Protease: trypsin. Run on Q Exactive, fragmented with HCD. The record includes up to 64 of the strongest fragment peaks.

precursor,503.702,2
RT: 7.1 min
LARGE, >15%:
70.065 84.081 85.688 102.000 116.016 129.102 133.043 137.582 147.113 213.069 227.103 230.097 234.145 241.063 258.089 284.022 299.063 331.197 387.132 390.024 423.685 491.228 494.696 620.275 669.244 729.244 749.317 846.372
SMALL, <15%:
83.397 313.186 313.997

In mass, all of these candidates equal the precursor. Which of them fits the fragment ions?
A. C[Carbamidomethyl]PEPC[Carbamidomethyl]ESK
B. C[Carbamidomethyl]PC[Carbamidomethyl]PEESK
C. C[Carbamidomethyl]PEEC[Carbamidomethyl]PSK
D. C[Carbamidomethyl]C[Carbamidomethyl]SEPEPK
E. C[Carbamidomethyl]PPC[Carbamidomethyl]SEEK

C fits best. b and y ions with a match: 8 for A, 6 for B, 10 for C, 3 for D and 5 for E.

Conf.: 0.99
Assignments: imm(P) (70.07); imm(K-NH3) (84.08); y1-H2O (129.10); a1 (133.04); y1 (147.11); internal-PE (227.10); a2 (230.10); y2 (234.15); b2 (258.09); y3-H2O (313.19); y3 (331.20); b3 (387.13); y7²⁺ (423.69); y4 (491.23); parent-H2O²⁺ (494.70); y5 (620.28); y6 (749.32); y7 (846.37)